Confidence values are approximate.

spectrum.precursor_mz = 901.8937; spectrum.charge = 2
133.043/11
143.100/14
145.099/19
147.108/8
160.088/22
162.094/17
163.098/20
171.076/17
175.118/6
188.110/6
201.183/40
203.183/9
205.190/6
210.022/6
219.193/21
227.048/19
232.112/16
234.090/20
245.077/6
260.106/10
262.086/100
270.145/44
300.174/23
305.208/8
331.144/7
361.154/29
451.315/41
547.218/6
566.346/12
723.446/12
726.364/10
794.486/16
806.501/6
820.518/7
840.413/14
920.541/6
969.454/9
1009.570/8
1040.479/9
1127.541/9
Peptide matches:
1. TC(cam)VADESAENC(cam)DK(itraq8): 0.99
Elemental formula: C63[13C]7H115N20[15N]O30S2 | Calculated mass: 1801.7765 Da | Backbone bonds with an ion: 10 of 12 | Protein: Albumin (ALB, P02768) | Location: 76-88 | Species: Homo sapiens | Measured neutral mass: 1801.773 Da
Peak assignments:
Imm-C(cam) 133.043
a2 234.090
b2 262.086
internal C(cam)VA 331.144
b3 361.154
y1 451.315
b5 547.218
y2 566.346
y3 726.364
y4 840.413
y5 969.454
y6 1040.479
y7 1127.541

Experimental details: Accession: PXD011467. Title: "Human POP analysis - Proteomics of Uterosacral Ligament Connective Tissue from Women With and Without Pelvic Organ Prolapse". Organism(s): Homo sapiens. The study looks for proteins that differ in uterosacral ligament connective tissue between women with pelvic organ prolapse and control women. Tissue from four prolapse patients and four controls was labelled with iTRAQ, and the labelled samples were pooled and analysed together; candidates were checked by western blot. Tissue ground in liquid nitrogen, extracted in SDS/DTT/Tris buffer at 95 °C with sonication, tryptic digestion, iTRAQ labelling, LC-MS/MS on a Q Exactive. Digested with trypsin. Recorded on Q Exactive.